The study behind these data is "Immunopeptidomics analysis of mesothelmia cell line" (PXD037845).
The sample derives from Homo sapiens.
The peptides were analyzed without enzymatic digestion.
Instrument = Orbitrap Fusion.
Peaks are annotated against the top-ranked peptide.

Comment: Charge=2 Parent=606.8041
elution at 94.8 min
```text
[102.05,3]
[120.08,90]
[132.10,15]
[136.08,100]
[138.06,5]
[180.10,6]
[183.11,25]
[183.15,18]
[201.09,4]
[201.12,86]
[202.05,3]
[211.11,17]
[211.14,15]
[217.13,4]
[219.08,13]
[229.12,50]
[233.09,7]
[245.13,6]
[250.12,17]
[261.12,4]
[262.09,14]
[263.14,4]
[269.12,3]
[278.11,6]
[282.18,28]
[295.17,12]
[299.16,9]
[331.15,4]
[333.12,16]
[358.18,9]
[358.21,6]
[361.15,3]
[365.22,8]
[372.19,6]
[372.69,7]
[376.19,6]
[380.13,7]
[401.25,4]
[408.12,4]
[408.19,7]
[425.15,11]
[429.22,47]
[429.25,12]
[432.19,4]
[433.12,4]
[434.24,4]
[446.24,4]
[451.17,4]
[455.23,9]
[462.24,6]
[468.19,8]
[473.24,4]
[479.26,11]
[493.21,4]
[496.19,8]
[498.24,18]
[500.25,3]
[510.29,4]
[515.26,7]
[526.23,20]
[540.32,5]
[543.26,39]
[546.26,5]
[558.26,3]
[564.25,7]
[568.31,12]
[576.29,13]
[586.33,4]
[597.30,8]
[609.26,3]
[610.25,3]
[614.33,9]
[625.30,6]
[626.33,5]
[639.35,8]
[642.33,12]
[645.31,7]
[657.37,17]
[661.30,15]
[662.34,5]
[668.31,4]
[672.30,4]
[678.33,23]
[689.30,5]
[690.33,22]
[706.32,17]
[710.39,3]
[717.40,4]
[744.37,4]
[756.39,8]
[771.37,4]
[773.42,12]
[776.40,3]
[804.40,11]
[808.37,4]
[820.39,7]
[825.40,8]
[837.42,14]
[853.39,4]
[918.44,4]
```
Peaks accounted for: [(132.10, "y1+"), (295.17, "y2+"), (837.42, "y7+"), (229.12, "b2+"), (376.19, "b3+"), (473.24, "b4+"), (586.33, "b5+"), (657.37, "b6+"), (804.40, "b7+"), (918.44, "b8+"), (610.25, "y5-NH3+"), (773.42, "y7-CH4SO+"), (820.39, "y7-NH3+"), (211.11, "b2-H2O+"), (358.18, "b3-H2O+"), (455.23, "b4-H2O+"), (568.31, "b5-H2O+"), (639.35, "b6-H2O+"), (102.05, "a1+"), (201.12, "a2+"), (776.40, "a7+"), (183.15, "internal PL-CO"), (211.14, "internal PL"), (217.13, "internal FP-CO"), (219.08, "internal AM(+15.99)"), (245.13, "internal FP"), (250.12, "internal NY-CO"), (262.09, "internal M(+15.99)N"), (278.11, "internal NY"), (282.18, "internal PLA"), (333.12, "internal AM(+15.99)N"), (358.21, "internal FPL"), (425.15, "internal M(+15.99)NY"), (429.22, "internal PLAM(+15.99)"), (429.25, "internal FPLA"), (496.19, "internal AM(+15.99)NY"), (543.26, "internal PLAM(+15.99)N"), (706.32, "internal PLAM(+15.99)NY"), (120.08, "F immonium"), (136.08, "Y immonium")]
Peptide: EVFPLAM(+15.99)NYL (prob. 99%)
Modifications: oxidation on M7 | Formula: C57H85N11O16S | Theoretical neutral mass: 1211.5896 Da | Error: +3.3 ppm | Matched intensity: 65% | Measured neutral mass: 1211.594 Da | Residues the ladder does not order: E1-V2